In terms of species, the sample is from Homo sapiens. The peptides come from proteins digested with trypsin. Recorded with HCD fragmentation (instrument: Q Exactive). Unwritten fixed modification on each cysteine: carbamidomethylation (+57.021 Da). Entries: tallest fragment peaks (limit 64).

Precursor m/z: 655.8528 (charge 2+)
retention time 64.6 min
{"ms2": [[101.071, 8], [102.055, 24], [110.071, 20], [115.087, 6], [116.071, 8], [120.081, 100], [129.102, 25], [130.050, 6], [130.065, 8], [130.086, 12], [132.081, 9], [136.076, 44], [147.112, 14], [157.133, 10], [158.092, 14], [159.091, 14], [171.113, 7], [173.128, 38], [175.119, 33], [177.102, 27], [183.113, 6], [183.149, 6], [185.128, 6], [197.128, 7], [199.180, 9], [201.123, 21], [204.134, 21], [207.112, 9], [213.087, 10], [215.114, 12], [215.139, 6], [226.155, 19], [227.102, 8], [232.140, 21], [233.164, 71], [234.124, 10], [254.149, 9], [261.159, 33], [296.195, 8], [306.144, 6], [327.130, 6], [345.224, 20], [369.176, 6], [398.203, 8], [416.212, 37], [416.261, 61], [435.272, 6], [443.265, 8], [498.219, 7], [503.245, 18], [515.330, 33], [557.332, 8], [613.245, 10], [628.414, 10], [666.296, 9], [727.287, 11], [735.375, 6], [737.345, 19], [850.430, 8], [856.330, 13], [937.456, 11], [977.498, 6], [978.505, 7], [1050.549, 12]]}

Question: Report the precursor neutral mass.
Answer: 1309.691 Da, i.e. (m/z − 1.00728) × 2.

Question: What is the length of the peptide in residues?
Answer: Peptide length = 12 residues.

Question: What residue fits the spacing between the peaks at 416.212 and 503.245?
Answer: Here the gap is 87.033, a match for serine (S) with its residue mass of 87.032.

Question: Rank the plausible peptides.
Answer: {"FILSIAYSPDGK": "99%"}

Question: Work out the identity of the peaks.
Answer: 120.08 [immonium F] | 129.10 [y_1-H2O] | 130.09 [y_1-NH3] | 136.08 [immonium Y] | 147.11 [y_1] | 157.13 [internal IA-CO] | 173.13 [internal LS-CO] | 183.11 [internal LS-H2O] | 185.13 [internal IA] | 201.12 [internal LS] | 204.13 [y_2] | 213.09 [internal PD] | 233.16 [a_2] | 261.16 [b_2] | 369.18 [y_7 2+] | 398.20 [y_4-H2O] | 416.21 [y_4] | 443.27 [b_4-H2O] | 503.25 [y_5] | 737.35 [y_7] | 850.43 [y_8] | 937.46 [y_9] | 1050.55 [y_10]